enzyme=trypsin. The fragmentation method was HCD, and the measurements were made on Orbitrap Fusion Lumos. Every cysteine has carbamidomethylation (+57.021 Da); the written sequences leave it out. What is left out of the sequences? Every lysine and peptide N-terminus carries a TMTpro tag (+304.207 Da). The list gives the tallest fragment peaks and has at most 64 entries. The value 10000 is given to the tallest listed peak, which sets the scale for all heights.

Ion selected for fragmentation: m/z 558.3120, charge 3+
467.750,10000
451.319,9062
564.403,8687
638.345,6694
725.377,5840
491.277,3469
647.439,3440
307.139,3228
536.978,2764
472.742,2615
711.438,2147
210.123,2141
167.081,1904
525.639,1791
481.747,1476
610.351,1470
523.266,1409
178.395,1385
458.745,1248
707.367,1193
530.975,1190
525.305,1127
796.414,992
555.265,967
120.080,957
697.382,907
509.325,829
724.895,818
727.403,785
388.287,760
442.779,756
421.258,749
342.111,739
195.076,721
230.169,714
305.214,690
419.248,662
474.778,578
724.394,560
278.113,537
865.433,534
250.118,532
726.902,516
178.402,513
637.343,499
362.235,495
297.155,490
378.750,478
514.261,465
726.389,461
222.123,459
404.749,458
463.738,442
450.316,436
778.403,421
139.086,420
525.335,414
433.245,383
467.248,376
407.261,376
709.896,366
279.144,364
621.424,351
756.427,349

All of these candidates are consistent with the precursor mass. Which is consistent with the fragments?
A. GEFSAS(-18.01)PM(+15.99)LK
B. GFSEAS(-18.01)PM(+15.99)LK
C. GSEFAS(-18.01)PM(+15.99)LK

GEFSAS(-18.01)PM(+15.99)LK, choice A. The b and y ion matches total 11 for A, 9 for B and 9 for C.

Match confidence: 90%
What each peak is:
| m/z | ion |
|---|---|
| 120.080 | immonium F |
| 139.086 | int. S(-18.01)P-CO |
| 167.081 | int. S(-18.01)P |
| 305.214 | tag ion |
| 362.235 | b1 |
| 404.749 | y4(2+) |
| 442.779 | y6-CH4SO(2+) |
| 451.319 | y1 |
| 474.778 | y6(2+) |
| 491.277 | b2 |
| 536.978 | p-CH4SO(3+) |
| 564.403 | y2 |
| 610.351 | a3 |
| 638.345 | b3 |
| 647.439 | y3-CH4SO |
| 697.382 | a4 |
| 707.367 | b4-H2O |
| 711.438 | y3 |
| 725.377 | b4 |
| 778.403 | b5-H2O |
| 796.414 | b5 |
| 865.433 | b6 |